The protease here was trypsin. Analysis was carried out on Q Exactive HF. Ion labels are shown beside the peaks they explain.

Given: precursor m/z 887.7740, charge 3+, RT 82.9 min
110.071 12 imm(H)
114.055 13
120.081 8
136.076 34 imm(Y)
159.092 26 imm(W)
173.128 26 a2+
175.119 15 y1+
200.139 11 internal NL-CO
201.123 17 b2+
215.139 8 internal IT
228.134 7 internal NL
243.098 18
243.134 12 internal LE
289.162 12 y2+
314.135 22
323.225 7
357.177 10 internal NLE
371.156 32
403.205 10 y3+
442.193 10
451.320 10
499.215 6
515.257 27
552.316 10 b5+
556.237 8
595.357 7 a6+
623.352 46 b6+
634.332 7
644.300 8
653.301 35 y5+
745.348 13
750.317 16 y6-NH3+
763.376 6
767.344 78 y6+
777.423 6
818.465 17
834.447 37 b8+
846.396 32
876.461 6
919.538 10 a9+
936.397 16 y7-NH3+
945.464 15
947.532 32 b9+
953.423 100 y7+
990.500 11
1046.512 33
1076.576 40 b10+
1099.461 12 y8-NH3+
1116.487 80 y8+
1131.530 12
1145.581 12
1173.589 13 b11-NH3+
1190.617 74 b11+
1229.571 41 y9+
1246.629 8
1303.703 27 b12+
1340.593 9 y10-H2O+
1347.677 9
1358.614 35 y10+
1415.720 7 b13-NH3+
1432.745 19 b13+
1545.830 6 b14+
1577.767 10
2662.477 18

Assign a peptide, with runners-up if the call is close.
SLITHAPNLENIELYWNSYNNR
Confidence: high

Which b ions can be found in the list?
b2, b5, b6, b8, b9, b10, b11, b12, b13 and b14.